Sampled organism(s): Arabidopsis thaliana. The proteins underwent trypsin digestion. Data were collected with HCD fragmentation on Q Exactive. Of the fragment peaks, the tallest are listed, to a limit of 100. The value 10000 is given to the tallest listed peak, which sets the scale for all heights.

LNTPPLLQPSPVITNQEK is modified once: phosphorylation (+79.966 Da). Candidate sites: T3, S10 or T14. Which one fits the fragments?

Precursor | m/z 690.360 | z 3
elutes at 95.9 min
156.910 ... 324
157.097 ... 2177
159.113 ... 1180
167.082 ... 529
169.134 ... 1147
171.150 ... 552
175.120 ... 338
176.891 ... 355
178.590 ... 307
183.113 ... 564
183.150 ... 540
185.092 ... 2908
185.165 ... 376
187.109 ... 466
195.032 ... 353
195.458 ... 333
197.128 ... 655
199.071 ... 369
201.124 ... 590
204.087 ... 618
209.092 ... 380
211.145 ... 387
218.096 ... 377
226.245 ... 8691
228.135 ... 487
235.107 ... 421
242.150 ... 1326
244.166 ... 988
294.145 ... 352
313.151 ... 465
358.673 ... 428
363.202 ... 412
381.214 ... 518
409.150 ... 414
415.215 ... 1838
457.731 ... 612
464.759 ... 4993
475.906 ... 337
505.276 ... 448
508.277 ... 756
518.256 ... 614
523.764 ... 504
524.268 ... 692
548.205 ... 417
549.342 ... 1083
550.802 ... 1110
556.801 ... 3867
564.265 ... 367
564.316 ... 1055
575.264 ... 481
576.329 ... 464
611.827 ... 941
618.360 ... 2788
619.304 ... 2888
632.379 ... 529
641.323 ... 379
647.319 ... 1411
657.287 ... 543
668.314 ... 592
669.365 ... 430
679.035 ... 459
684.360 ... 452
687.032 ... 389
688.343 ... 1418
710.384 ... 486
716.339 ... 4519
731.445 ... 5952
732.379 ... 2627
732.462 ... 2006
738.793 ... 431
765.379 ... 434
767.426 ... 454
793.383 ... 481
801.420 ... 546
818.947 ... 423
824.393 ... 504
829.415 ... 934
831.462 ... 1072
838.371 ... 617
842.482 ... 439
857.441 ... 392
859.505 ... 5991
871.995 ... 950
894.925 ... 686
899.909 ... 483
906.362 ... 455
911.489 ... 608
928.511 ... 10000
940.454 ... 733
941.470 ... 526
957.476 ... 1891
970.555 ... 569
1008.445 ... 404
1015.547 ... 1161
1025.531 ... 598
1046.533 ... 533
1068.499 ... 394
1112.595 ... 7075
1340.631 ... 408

Take y10^2+ at 556.801, b6 at 716.339 and y10 at 1112.595: this evidence fits T3 and not S10. The signal assigned to y8^2+ at 464.759, y8 at 928.511 and y10 at 1112.595 is compatible with T3 and not with T14. Modification site T3, peptide LNT[+79.9663]PPLLQPSPVITNQEK.

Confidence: almost certain
Peak identities:
518.256  y4
619.304  y5 +T
732.379  y6 +I
831.462  y7 +V
928.511  y8 +P
464.759  y8^2+
1015.547  y9 +S
508.277  y9^2+
1112.595  y10 +P
556.801  y10^2+
228.135  b2 +LN
409.150  b3 +T[+79.9663]
716.339  b6 +PPL
829.415  b7 +L
957.476  b8 +Q
911.489  y8-NH3
611.827  y11-H2O^2+
505.276  b5-H3PO4
618.360  b6-H3PO4
731.445  b7-H3PO4
859.505  b8-H3PO4
940.454  b8-NH3
688.343  a6
684.360  precursor-H2O^3+
157.097  int(PS-CO)
167.082  int(PS-H2O)
169.134  int(PV-CO)
183.150  int(PL-CO)
185.092  int(PS)
197.128  int(PV)
211.145  int(PL)
242.150  int(LQ)
313.151  int(QPS)
381.214  int(PSPV)
549.342  int(PPLLQ)